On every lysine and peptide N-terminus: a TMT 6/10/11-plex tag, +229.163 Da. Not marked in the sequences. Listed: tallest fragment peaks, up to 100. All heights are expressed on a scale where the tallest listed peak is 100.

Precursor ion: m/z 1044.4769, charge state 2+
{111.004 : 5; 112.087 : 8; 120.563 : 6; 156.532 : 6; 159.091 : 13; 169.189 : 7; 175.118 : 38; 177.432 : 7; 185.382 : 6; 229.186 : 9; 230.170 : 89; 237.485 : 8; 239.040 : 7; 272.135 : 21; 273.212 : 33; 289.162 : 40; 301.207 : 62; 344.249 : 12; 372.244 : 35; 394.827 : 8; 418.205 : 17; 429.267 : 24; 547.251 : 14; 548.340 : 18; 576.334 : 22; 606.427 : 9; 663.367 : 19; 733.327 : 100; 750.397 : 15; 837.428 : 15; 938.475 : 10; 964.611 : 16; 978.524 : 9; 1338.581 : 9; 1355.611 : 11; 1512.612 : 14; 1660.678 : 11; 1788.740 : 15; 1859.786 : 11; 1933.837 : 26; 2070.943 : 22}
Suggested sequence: AAGFSSSTTSNDWEENR
Certainty: 0.99
Alternative assignments: none in contention
Modified residues: only the fixed ones | Formula: C84[13C]4H131N24[15N]O34 | Matched intensity: 76% | Cleavages seen: 13 of 16 | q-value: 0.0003 | Measured neutral mass: 2086.939 Da
Annotated peaks: 112.087 [imm(R-NH3)], 159.091 [imm(W)], 175.118 [y1], 230.170 [tag ion], 272.135 [y2-NH3], 273.212 [a1], 289.162 [y2], 301.207 [b1], 344.249 [a2], 372.244 [b2], 418.205 [y3], 429.267 [b3], 547.251 [y4], 548.340 [a4], 576.334 [b4], 663.367 [b5], 733.327 [y5], 750.397 [b6], 837.428 [b7], 938.475 [b8], 1355.611 [b12], 1512.612 [y13]

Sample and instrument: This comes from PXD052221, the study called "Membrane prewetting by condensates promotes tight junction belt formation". Sample: Canis lupus familiaris. Conditions of this sample: strain: MDCK-II. The digest was prepared with trypsin. Run on Orbitrap Fusion Lumos.